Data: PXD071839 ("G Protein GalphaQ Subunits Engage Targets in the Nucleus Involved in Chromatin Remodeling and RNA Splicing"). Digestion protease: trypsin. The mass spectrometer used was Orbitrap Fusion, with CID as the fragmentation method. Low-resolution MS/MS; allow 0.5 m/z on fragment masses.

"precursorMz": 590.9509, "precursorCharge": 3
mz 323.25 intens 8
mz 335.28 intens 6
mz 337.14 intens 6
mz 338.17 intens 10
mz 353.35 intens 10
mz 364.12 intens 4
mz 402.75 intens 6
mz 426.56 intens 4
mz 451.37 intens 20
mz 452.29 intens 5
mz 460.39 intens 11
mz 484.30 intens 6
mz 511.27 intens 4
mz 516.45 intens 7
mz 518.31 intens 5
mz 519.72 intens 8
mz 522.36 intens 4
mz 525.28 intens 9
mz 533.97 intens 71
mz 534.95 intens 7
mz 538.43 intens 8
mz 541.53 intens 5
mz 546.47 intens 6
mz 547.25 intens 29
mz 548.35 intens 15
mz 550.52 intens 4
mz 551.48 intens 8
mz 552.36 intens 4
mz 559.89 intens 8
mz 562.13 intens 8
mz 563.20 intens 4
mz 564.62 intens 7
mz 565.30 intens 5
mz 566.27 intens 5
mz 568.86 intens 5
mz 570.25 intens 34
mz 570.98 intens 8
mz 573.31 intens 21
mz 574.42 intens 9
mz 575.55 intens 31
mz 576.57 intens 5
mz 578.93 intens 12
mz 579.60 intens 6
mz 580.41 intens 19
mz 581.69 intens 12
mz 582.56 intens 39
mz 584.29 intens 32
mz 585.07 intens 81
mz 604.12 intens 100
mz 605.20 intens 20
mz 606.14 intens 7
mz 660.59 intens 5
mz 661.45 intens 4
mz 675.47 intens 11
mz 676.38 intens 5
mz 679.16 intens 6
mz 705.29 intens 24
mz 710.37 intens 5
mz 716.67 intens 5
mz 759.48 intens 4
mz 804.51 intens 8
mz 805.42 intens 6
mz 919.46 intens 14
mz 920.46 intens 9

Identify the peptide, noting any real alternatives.
(tmtpro)-GEALEDFTGPDC(cam)R
Confidence: secure

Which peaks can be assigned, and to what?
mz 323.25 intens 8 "?"
mz 335.28 intens 6 "y2"
mz 337.14 intens 6 "?"
mz 338.17 intens 10 "?"
mz 353.35 intens 10 "y6 2+"
mz 364.12 intens 4 "?"
mz 402.75 intens 6 "?"
mz 426.56 intens 4 "?"
mz 451.37 intens 20 "b6-H2O 2+"
mz 452.29 intens 5 "?"
mz 460.39 intens 11 "b6 2+"
mz 484.30 intens 6 "y8 2+"
mz 511.27 intens 4 "?"
mz 516.45 intens 7 "?"
mz 518.31 intens 5 "?"
mz 519.72 intens 8 "?"
mz 522.36 intens 4 "?"
mz 525.28 intens 9 "?"
mz 533.97 intens 71 "b7 2+"
mz 534.95 intens 7 "?"
mz 538.43 intens 8 "?"
mz 541.53 intens 5 "?"
mz 546.47 intens 6 "?"
mz 547.25 intens 29 "y4"
mz 548.35 intens 15 "?"
mz 550.52 intens 4 "?"
mz 551.48 intens 8 "?"
mz 552.36 intens 4 "?"
mz 559.89 intens 8 "?"
mz 562.13 intens 8 "?"
mz 563.20 intens 4 "?"
mz 564.62 intens 7 "?"
mz 565.30 intens 5 "?"
mz 566.27 intens 5 "?"
mz 568.86 intens 5 "?"
mz 570.25 intens 34 "?"
mz 570.98 intens 8 "?"
mz 573.31 intens 21 "?"
mz 574.42 intens 9 "?"
mz 575.55 intens 31 "b8-H2O 2+"
mz 576.57 intens 5 "?"
mz 578.93 intens 12 "?"
mz 579.60 intens 6 "?"
mz 580.41 intens 19 "?"
mz 581.69 intens 12 "?"
mz 582.56 intens 39 "?"
mz 584.29 intens 32 "b8 2+"
mz 585.07 intens 81 "precursor-H2O 3+"
mz 604.12 intens 100 "y5"
mz 605.20 intens 20 "?"
mz 606.14 intens 7 "?"
mz 660.59 intens 5 "?"
mz 661.45 intens 4 "?"
mz 675.47 intens 11 "b4"
mz 676.38 intens 5 "b4 isotope"
mz 679.16 intens 6 "?"
mz 705.29 intens 24 "y6 or y12 2+"
mz 710.37 intens 5 "?"
mz 716.67 intens 5 "?"
mz 759.48 intens 4 "?"
mz 804.51 intens 8 "b5"
mz 805.42 intens 6 "?"
mz 919.46 intens 14 "b6"
mz 920.46 intens 9 "b6 isotope"

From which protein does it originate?
Transport and Golgi organization protein 1 homolog (MIA3, Q5JRA6), residues 50 to 62.